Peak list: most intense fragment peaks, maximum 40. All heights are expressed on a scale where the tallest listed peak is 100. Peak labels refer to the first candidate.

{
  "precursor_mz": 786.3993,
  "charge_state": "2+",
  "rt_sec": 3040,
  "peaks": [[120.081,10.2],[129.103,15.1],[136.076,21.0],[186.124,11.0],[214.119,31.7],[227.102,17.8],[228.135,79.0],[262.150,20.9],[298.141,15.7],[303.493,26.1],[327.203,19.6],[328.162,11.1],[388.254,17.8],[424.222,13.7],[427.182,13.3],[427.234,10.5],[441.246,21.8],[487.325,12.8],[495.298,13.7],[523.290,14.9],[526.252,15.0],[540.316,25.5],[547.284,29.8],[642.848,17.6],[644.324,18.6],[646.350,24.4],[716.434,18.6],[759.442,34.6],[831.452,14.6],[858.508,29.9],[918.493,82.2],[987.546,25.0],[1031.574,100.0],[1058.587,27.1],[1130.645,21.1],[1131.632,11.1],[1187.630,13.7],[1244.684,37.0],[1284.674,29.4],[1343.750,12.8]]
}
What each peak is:
  262.150 y2
  547.284 y5
  646.350 y6
  759.442 y7
  858.508 y8
  987.546 y9
  1058.587 y10
  1187.630 y11
  1284.674 y12
  642.848 y12++
  298.141 APE internal
  427.182 PEAE internal
  526.252 PEAEV internal
Leading candidate: ESAPEAEVIVGLDSR
Conf.: 99%
Elemental formula: C66H110N18O26 | Monoisotopic mass: 1570.7839 Da | Precursor mass error: +0.1 ppm | Share of listed intensity explained: 30% | Backbone bonds with an ion: 9 of 14 | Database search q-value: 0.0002 | Organism: Drosophila melanogaster | Precursor neutral mass: 1570.784 Da | Order taken from the database: E1-A3, G11-D13, S14-R15
Probably mixed in: LNVNVISDTQVLQK (2+, m/z 785.94): b2 228.135, b3 327.203, y3 388.254, b4 441.246, y4 487.325, b5 540.316, y6 716.434, y8 918.493, y9 1031.574, y10 1130.645, y11 1244.684, y12 1343.750

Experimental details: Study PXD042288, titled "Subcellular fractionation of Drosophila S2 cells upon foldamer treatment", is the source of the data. Sample origin: Drosophila melanogaster. Sample details: material: cultured cells; medium: Schneider's Drosophila medium; time: 48 h. Proteolysis was carried out with trypsin. The peptide ions were fragmented by HCD; the mass spectrometer was Q Exactive HF.